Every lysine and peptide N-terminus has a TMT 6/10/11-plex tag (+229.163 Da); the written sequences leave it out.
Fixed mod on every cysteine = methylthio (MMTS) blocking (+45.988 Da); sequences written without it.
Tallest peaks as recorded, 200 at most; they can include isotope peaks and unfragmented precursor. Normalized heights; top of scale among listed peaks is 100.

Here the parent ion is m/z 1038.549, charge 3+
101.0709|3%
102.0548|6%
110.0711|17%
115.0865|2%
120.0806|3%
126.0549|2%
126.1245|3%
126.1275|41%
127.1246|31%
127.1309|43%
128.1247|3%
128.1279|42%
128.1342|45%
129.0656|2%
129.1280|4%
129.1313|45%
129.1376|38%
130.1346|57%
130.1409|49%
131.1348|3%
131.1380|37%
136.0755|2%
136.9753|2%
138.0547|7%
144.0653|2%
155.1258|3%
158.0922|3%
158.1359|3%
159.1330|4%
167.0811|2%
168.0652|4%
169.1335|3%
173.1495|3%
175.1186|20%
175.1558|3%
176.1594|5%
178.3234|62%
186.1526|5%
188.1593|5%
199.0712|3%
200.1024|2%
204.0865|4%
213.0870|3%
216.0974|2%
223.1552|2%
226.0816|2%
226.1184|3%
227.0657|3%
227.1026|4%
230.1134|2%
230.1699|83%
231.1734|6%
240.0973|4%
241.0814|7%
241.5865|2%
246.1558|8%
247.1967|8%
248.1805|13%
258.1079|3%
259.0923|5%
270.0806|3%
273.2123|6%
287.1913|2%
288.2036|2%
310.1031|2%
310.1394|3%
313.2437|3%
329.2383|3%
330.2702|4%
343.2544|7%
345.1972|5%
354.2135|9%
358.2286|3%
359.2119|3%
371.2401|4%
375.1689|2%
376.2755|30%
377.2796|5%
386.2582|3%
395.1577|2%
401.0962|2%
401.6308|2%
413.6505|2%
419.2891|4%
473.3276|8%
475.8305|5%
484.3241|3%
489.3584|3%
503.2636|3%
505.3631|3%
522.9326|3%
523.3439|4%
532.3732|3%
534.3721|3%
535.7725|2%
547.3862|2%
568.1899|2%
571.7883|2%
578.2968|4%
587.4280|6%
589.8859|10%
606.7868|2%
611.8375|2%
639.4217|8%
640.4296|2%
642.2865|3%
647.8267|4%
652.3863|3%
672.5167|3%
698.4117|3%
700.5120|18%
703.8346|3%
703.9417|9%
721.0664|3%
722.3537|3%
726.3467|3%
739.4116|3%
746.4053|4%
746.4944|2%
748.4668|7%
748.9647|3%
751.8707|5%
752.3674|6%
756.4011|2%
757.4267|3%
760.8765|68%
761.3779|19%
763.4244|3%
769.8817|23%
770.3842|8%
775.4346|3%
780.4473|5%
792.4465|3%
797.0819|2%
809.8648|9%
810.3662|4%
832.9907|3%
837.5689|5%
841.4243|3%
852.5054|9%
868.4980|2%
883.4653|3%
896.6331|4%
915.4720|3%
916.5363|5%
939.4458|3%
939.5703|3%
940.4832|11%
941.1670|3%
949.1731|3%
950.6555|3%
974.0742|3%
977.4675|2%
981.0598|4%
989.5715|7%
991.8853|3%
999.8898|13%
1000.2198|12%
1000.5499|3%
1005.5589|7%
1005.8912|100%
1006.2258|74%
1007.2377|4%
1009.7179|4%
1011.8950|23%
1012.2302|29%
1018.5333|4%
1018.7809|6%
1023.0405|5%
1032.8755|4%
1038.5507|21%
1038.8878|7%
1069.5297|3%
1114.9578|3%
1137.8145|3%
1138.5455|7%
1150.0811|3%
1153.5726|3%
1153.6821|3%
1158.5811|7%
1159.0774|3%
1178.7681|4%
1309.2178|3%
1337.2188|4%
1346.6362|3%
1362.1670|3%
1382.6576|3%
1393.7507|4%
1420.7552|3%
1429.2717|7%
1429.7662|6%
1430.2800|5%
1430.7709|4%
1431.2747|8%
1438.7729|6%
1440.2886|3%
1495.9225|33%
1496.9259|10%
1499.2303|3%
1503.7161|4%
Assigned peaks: {"175.1186": "y1 +R", "371.2401": "y3 +PV", "484.3241": "y4 +L", "746.4053": "y6 +LC", "883.4653": "y7 +H", "940.4832": "y8 +G", "1069.5297": "y9 +E", "809.8648": "y13^2", "343.2544": "b1 +L", "700.5120": "b2 +K", "896.6331": "b4 +PV", "1009.7179": "b5 +I", "505.3631": "b5^2", "1495.9225": "b10", "748.4668": "b10^2", "939.5703": "b13^2 +PER", "158.0922": "y1-17", "354.2135": "y3-17", "1138.5455": "y10-98", "647.8267": "y11-98^2", "760.8765": "y13-98^2", "1158.5811": "y21-98^2", "1337.2188": "y22-98^2", "852.5054": "b12-18^2", "974.0742": "b14-98^2", "672.5167": "a2", "1005.8912": "parent-98^3", "1032.8755": "parent-17^3", "1038.5507": "parent^3", "213.0870": "internal DP", "216.0974": "internal NT", "227.1026": "internal PE", "102.0548": "imm(E)", "110.0711": "imm(H)", "230.1699": "tag ion", "126.1245": "reporter ion", "126.1275": "reporter ion", "127.1246": "reporter ion", "127.1309": "reporter ion", "128.1247": "reporter ion", "128.1279": "reporter ion", "128.1342": "reporter ion", "129.1280": "reporter ion", "129.1313": "reporter ion", "129.1376": "reporter ion", "130.1346": "reporter ion", "130.1409": "reporter ion", "131.1348": "reporter ion", "131.1380": "reporter ion", "231.1734": "tag ion M+1", "748.9647": "b10^2 M+1", "761.3779": "y13-98^2 M+1", "810.3662": "y13^2 M+1", "1006.2258": "parent-98^3 M+1", "1038.8878": "parent^3 M+1", "1159.0774": "y21-98^2 M+1", "1496.9259": "b10 M+1"}
Likeliest peptide: LKPVIGVNTDPERS[+79.9663]EGHLCLPVR
Confidence: near certain, 99%
Lower-ranked matches: none
Mods: phosphorylation on S14
Calculated mass: 3112.6332 Da
Explained intensity: 60%
Cleavages seen: 13 of 22
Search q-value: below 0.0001
Observed mass: 3112.625 Da

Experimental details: The sample under study is from Mus musculus. Sample conditions: strain: C57BL/6J; material: quadriceps muscle; extract: TiO2 phosphopeptide enrichment (acetyl-lysine flow-through); sex: female; mixed groups: young, aged, aged + Corylin, pooled reference. The peptides come from proteins digested with trypsin. Spectra were acquired on Orbitrap Fusion Lumos.